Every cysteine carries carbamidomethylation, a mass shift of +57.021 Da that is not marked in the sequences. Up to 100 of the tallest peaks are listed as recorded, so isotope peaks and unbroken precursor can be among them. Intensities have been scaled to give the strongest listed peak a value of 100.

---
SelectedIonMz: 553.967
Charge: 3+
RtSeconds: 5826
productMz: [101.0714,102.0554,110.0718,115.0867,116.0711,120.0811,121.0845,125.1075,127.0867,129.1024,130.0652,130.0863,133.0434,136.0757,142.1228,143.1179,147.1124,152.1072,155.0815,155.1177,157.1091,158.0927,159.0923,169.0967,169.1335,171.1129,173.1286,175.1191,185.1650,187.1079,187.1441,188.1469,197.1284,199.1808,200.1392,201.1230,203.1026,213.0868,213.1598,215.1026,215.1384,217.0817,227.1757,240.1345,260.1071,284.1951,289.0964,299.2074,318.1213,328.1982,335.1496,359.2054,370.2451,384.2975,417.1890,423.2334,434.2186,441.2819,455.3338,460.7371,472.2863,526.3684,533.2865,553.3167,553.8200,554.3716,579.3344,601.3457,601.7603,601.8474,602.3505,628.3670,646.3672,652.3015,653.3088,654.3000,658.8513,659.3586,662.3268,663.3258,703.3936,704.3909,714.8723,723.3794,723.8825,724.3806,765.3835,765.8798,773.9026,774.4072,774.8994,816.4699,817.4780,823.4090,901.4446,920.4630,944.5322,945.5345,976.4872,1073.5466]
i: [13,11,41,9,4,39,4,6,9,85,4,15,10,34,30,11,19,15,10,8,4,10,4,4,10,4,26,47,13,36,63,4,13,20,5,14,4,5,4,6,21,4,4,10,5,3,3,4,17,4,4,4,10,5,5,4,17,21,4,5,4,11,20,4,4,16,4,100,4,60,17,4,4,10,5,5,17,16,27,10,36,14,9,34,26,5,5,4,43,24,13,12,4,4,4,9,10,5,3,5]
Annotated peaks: 175.12 y1+ | 335.15 y2+ | 434.22 y3+ | 533.29 y4+ | 646.37 y5+ | 703.39 y6+ | 816.47 y7+ | 944.53 y8+ | 601.35 y10++ | 658.85 y11++ | 723.38 y12++ | 773.90 y13++ | 215.14 b2+ | 157.11 y1-H2O+ | 158.09 y1-NH3+ | 318.12 y2-NH3+ | 417.19 y3-NH3+ | 714.87 y12-NH3++ | 765.38 y13-NH3++ | 197.13 b2-H2O+ | 187.14 a2+ | 284.20 internal LGL | 101.07 Imm-Q | 102.06 Imm-E | 133.04 Imm-C(cam) | 188.15 a2+ M+1 | 601.85 y10++ M+1 | 602.35 y10++ M+2 | 659.36 y11++ M+1 | 704.39 y6+ M+1 | 723.88 y12++ M+1 | 724.38 y12++ M+2 | 765.88 y13-NH3++ M+1 | 774.41 y13++ M+1 | 817.48 y7+ M+1 | 945.53 y8+ M+1
Match: LTEDTRQLGLVVCR (confidence 99%)
Mods: only the fixed ones; Elemental formula: C69H122N22O23S; Share of listed intensity explained: 49%; Bond coverage: 12 of 13; Protein: U6 snRNA-associated Sm-like protein LSm7 (LSM7, Q9UK45); Position in protein: 64-77; Species: Homo sapiens; Order taken from the database: T5-R6

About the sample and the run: This one is from Homo sapiens. Sample details: material: peripheral blood mononuclear cells; treatment: inflammatory stimulation; extract: cytoplasmic protein fraction; method: Q Exactive, shotgun LC-MS/MS. Protease: trypsin. How were the ions fragmented? By HCD.